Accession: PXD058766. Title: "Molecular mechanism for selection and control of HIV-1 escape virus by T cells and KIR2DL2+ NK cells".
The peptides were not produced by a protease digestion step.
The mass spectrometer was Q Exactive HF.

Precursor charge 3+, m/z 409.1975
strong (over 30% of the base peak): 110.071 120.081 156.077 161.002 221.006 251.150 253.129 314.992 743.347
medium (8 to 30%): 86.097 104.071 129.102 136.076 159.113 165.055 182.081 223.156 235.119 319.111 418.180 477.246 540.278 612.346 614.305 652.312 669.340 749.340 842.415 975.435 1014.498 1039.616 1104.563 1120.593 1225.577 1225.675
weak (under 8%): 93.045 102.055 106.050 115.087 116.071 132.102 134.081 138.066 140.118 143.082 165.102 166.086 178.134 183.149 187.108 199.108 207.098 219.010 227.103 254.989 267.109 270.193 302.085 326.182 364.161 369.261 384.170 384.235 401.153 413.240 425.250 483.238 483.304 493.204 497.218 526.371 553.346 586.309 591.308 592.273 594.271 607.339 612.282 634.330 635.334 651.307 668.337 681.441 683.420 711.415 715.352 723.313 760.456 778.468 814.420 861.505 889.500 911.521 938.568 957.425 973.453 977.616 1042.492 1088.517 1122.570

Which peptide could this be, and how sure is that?
HLPEHEVMPH (confidence 0.99)

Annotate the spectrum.
imm L/I at 86.097, imm E at 102.055, imm H at 110.071, y1-H2O at 138.066, y1 at 156.077, a2 at 223.156, y2-H2O at 235.119, b2 at 251.150, y2 at 253.129, internal PEH at 364.161, y3 at 384.170, b4 at 477.246, y4 at 483.238, internal PEHE at 493.204, internal HEVM at 497.218, a5 at 586.309, internal PEHEV at 592.273, y5-H2O at 594.271, y5 at 612.282, b5 at 614.305, a6 at 715.352, internal PEHEVM at 723.313, b6 at 743.347, y6 at 749.340, a7 at 814.420, b7 at 842.415, y8-H2O at 957.425, b8 at 973.453, y8 at 975.435, y9 at 1088.517, parent at 1225.577

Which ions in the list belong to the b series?
b2, b4, b5, b6, b7 and b8.

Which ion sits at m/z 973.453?
For m/z 973.453, the assignment is b8: the first 8 residues (HLPEHEVM), charge 1+.

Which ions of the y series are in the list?
y1, y2, y3, y4, y5, y6, y8 and y9.